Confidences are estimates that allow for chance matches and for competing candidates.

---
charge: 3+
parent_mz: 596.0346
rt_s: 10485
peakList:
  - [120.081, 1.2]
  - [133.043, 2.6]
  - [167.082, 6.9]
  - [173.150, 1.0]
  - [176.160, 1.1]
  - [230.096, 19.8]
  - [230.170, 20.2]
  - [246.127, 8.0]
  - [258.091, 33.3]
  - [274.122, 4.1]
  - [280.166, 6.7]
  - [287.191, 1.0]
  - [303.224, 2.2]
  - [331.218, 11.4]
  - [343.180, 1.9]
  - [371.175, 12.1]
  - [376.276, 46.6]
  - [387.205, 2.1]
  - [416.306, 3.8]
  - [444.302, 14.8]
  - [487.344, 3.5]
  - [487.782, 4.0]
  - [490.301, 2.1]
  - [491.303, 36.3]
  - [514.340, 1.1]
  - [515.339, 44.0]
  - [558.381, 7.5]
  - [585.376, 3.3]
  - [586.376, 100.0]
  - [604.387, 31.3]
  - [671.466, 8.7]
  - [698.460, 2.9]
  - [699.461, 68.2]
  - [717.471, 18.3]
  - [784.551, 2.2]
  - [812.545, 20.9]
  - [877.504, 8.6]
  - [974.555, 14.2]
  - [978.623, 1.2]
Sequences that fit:
#1 [TMT6plex]-TIAALLPC[Carbamidomethyl]LLDK[TMT6plex]	0.99
PTMs: a TMT 6/10/11-plex tag on the N-terminus, carbamidomethylation on C8 and a TMT 6/10/11-plex tag on K12
Molecular formula: C76[13C]8H146N16[15N]2O21S
Theoretical neutral mass: 1785.0840 Da
Error: -1.1 ppm
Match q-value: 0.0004
Protein: Proteasome adapter and scaffold protein ECM29 (ECPAS, Q5VYK3)
Location: 1250-1261
Protein's organism: Homo sapiens
Precursor neutral mass: 1785.082 Da
Order not fixed by the main ion series: none
Explained peaks: 376.276 (y1), 491.303 (y2), 604.387 (y3), 717.471 (y4), 877.504 (y5), 974.555 (y6), 487.782 (y6^2), 331.218 (b1), 444.302 (b2), 515.339 (b3), 586.376 (b4), 699.461 (b5), 812.545 (b6), 303.224 (a1), 416.306 (a2), 487.344 (a3), 558.381 (a4), 671.466 (a5), 784.551 (a6), 230.096 (int. PC[Carbamidomethyl]-CO), 246.127 (int. C[Carbamidomethyl]L-CO), 258.091 (int. PC[Carbamidomethyl]), 274.122 (int. C[Carbamidomethyl]L), 371.175 (int. LPC[Carbamidomethyl]), 387.205 (int. C[Carbamidomethyl]LL), 133.043 (imm(C(cam))), 230.170 (intact tag)

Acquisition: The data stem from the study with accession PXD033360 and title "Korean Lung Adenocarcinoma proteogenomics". Source species: Homo sapiens. Proteogenomic study of lung adenocarcinoma in never-smokers lacking EGFR and ALK alterations, integrating genome, transcriptome and TMT-based proteome and phosphoproteome of tumors and adjacent normal tissue. Tumors were classified into proliferation, immune, angiogenesis and metabolism subgroups with distinct outcomes. Each run is one high-pH fraction of a TMT 10-plex set mixing several patients' samples. The sample: material: lung tissue; clinical group: never-smoker lung adenocarcinoma without EGFR or ALK alteration; extract: tryptic peptides, high-pH reversed-phase fraction, global proteome; fraction: 6. Proteins were subjected to digestion with trypsin. Peptides were fragmented with HCD and the spectra were recorded on Q Exactive.